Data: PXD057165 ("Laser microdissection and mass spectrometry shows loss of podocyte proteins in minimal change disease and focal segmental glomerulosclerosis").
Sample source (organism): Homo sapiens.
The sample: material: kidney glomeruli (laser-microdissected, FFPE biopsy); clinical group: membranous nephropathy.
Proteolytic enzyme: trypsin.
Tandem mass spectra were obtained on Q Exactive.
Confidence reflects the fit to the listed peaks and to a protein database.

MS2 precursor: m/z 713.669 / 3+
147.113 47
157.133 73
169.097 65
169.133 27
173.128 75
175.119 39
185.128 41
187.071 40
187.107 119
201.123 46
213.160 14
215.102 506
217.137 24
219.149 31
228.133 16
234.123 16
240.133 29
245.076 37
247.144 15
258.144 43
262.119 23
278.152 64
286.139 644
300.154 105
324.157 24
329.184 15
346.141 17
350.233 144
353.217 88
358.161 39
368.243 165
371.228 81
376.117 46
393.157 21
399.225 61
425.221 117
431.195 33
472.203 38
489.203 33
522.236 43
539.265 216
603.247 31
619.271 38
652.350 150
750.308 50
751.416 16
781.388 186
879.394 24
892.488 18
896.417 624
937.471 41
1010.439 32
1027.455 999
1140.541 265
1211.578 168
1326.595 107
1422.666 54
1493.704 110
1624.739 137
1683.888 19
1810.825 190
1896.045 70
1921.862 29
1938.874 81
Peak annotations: {"173.128": "a2", "175.119": "y1", "201.123": "b2", "329.184": "b3", "522.236": "y9-NH3 2+", "751.416": "y6", "1422.666": "y13", "1493.704": "y14", "1624.739": "y15", "1810.825": "y16", "1921.862": "y17-NH3", "1938.874": "y17"}
Leading candidate: SLQWMAGGTFTGEALQYTR, carrying a sodium ion in place of a proton (+21.982 Da) at an undetermined site (low)
Observed mass: 2137.985 Da